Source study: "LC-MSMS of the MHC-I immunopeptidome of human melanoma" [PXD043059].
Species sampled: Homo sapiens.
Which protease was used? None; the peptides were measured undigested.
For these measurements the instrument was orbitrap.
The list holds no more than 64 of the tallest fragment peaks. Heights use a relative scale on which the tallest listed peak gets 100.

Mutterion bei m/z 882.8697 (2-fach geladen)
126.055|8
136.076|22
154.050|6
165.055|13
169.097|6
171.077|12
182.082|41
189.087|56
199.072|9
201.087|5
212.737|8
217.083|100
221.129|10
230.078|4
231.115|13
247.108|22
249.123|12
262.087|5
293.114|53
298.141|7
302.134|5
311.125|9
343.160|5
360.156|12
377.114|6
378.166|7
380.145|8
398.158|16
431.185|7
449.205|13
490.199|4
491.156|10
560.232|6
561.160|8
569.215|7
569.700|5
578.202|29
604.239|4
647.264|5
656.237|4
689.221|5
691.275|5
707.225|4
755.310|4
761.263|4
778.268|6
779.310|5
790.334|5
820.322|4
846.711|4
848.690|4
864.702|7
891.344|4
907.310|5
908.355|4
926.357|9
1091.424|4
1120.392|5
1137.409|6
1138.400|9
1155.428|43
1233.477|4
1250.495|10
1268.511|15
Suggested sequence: FTEAESNM[Oxidation]NDLVSEY
Assignment confidence: 99%
Not ruled out: none close
Molecular formula: C74H109N17O31S; Share of listed intensity explained: 71%; Cleavages seen: 9 of 14; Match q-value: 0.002
Peak identities: 136.076 imm(Y) | 182.082 y1 | 189.087 internal ES-CO | 199.072 internal ES-H2O | 201.087 internal EA | 217.083 internal ES | 221.129 a2 | 230.078 internal ND | 231.115 b2-H2O | 249.123 b2 | 262.087 internal NM[Oxidation] | 293.114 y2-H2O | 302.134 internal TEA | 311.125 y2 | 343.160 internal NDL | 360.156 b3-H2O | 377.114 internal M[Oxidation]ND | 378.166 b3 | 380.145 y3-H2O | 398.158 y3 | 449.205 b4 | 490.199 internal M[Oxidation]NDL | 491.156 internal NM[Oxidation]ND | 560.232 b5-H2O | 647.264 b6-H2O | 908.355 b8-H2O | 926.357 b8 | 1091.424 b10-CH4SO | 1137.409 b10-H2O | 1138.400 b10-NH3 | 1155.428 b10 | 1250.495 b11-H2O | 1268.511 b11